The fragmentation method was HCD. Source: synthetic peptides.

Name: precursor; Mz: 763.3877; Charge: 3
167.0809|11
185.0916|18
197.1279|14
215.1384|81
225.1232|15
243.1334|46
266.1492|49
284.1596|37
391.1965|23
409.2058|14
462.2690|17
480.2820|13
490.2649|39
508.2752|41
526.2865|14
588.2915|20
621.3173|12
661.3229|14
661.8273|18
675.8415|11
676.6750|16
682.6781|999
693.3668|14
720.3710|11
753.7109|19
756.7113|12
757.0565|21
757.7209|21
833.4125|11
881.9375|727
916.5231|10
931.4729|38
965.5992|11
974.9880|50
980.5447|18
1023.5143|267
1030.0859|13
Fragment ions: 661.3229 y6+ | 675.8415 y12++ | 833.4125 y15++ +SLD | 881.9375 y16++ +P | 931.4729 y17++ +V | 974.9880 y18++ +S | 1023.5143 y19++ +P | 682.6781 y19+++ | 720.3710 y20+++ +L | 243.1334 b2+ +EL | 526.2865 b5+ +PSV | 225.1232 b2-H2O+ | 409.2058 b4-H2O+ | 508.2752 b5-H2O+ | 215.1384 a2+ | 167.0809 internal-PS-H2O | 185.0916 internal-PS | 197.1279 internal-VP | 266.1492 internal-PSV-H2O | 284.1596 internal-PSV
Peptide call: ELPSVPSLDLFRASDSNANQK [fairly high]
Mods: none
Mass error: -1.4 ppm
Intensity explained: 89%
Precursor neutral mass: 2287.141 Da
Residues the ladder does not order: S7-D9, L10-D15, S16-K21